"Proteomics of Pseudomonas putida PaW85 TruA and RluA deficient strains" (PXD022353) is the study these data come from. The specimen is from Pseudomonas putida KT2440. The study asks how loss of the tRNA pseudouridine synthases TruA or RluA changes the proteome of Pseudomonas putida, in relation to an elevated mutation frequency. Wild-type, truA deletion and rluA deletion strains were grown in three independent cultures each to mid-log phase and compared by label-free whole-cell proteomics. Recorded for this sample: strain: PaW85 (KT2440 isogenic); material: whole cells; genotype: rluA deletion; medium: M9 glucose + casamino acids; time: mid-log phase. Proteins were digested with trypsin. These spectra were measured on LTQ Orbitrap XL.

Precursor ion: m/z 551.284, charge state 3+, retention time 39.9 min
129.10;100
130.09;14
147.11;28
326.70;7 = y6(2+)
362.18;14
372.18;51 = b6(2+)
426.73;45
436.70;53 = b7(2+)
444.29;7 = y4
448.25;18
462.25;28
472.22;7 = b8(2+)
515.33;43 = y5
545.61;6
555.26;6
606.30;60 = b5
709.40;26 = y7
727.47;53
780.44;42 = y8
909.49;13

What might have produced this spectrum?
RNTAYHEAGHAIVGR
Probability correct: 99%
Competing matches: none

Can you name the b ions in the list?
b5, b6, b7 and b8.

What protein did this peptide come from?
ATP-dependent zinc metalloprotease FtsH (ftsH, Q88DV1), residues 414 to 428.

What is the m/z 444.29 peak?
At m/z 444.29 the ion is y4, which denotes the last 4 residues (IVGR), charge 1+.

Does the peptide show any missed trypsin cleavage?
1; cleavage was missed after R1.